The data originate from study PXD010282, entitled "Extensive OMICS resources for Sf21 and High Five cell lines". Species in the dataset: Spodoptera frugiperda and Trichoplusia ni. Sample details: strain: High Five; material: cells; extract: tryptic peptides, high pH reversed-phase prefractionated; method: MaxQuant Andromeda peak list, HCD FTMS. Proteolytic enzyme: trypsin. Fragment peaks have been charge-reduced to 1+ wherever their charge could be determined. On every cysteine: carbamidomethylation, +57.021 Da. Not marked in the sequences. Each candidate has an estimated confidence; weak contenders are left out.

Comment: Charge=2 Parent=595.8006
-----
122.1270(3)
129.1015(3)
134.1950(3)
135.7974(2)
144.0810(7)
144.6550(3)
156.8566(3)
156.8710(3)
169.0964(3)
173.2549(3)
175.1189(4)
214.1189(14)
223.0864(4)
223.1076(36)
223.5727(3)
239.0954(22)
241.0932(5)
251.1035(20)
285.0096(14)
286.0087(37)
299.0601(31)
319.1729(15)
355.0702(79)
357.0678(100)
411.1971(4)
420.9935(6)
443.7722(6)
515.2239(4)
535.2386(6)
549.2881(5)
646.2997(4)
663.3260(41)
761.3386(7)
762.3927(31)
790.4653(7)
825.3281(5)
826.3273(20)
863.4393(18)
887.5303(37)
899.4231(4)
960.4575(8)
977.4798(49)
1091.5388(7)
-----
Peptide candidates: {"VNNTVNMVGSR": "99%"}
Modified residues: none | Calculated monoisotopic mass: 1189.5874 Da | Mass error: -0.6 ppm | Matched intensity: 29% | Protein match: Cleavage and polyadenylation specificity factor subunit 2 (LOC113492478, A0A7E5VBS3) | Organism: Trichoplusia ni
Peak assignments: 175.1189 y1, 214.1189 b2, 319.1729 y3, 411.1971 b4-18, 549.2881 y5, 646.2997 y6-17, 663.3260 y6, 762.3927 y7, 863.4393 y8, 960.4575 y9-17, 977.4798 y9, 1091.5388 y10